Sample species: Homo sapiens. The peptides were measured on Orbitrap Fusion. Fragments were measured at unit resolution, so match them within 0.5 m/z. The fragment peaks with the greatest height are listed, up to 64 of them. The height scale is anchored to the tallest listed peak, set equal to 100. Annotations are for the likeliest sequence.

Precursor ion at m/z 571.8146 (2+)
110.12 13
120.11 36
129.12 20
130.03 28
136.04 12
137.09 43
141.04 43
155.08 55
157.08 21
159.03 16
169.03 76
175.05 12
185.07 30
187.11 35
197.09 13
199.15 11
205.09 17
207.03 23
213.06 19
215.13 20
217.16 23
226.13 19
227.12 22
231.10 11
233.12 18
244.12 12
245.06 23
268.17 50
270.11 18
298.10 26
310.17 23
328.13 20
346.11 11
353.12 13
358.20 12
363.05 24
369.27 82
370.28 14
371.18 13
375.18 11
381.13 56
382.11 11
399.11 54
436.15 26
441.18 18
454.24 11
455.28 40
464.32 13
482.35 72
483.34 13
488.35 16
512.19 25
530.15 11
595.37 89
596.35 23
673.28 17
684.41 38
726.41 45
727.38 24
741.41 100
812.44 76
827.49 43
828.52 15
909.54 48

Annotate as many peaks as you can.
y1+ +K(+8) = 155.08, y2+ +L = 268.17, y3+ +T = 369.27, y4+ +L = 482.35, y5+ +I = 595.37, y6+ +M = 726.41, y7+ +T = 827.49, b2+ +EG = 187.11, y1-H2O+ = 137.09, y4-H2O+ = 464.32, b2-H2O+ = 169.03, b3-H2O+ = 298.10, b4-H2O+ = 399.11, b5-H2O+ = 530.15, a2+ = 159.03, y3+ M+1 = 370.28, y4+ M+1 = 483.34, y5+ M+1 = 596.35, y6+ M+1 = 727.38, y7+ M+1 = 828.52

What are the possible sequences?
EGETMILTLK(+8)
Match probability: 99%